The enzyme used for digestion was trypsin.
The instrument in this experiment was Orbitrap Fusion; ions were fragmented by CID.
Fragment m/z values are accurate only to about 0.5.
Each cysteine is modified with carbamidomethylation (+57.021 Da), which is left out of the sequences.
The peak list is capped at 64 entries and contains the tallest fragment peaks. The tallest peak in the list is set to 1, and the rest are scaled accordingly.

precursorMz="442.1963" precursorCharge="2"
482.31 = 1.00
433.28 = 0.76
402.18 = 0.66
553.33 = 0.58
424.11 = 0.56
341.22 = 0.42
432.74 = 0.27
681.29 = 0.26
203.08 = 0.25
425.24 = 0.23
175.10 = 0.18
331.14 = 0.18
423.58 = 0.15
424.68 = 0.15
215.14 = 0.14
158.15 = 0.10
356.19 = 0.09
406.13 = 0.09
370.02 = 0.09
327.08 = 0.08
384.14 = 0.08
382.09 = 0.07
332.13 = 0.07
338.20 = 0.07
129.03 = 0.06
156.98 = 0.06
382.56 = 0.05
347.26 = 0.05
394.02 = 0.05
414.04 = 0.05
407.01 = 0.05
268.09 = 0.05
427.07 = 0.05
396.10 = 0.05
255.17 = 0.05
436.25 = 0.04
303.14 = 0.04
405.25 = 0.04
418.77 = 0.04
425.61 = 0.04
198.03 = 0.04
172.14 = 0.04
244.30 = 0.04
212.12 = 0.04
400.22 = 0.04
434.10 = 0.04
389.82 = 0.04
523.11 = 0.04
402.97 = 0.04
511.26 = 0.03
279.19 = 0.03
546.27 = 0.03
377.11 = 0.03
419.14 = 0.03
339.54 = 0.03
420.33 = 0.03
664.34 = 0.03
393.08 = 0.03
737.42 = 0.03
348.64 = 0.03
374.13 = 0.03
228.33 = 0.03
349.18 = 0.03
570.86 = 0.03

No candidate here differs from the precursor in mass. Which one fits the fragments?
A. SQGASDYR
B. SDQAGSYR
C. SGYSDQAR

Pick B, SDQAGSYR.

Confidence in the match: 99%
Explained peaks: [(482.31, "y4+"), (433.28, "precursor-H2O++"), (402.18, "b4+"), (553.33, "y5+"), (341.22, "y6++"), (681.29, "y6+"), (203.08, "b2+"), (425.24, "y3+"), (175.10, "y1+ or a2+"), (331.14, "b3+"), (158.15, "y1-NH3+"), (384.14, "b4-H2O+"), (338.20, "y2+"), (303.14, "a3+"), (546.27, "b6+"), (664.34, "y6-NH3+")]